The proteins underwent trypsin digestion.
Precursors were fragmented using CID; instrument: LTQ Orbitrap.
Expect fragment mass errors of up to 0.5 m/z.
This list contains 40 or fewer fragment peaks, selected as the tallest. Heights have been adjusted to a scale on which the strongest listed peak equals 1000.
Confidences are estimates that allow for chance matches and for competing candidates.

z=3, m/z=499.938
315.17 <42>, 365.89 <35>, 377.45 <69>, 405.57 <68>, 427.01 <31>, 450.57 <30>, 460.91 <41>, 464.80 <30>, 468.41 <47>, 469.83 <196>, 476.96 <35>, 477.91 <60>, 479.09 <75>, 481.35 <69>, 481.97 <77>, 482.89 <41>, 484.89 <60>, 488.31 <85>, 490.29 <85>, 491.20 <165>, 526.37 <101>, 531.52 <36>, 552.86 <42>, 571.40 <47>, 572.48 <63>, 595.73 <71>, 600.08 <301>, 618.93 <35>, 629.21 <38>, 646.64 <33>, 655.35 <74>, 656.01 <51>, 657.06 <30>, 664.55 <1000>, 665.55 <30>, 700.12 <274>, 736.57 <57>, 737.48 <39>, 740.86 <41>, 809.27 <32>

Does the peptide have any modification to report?
No reportable modification.

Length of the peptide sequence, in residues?
The peptide is 13 residues long.

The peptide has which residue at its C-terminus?
Lysine, K.

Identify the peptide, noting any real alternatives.
VAEFLETHPIVDK, 99%

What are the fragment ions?
mz,ion
571.40,y5
469.83,y8 2+
526.37,y9 2+
600.08,y10 2+
664.55,y11 2+
700.12,y12 2+
618.93,b11 2+

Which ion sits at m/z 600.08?
Ion: y10 2+. m/z: 600.08. Corresponds to the last 10 residues (FLETHPIVDK), charge 2+.

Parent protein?
plant cystathionine gamma-synthase (Tb09.211.3330, Q38DH3), residues 319 to 331.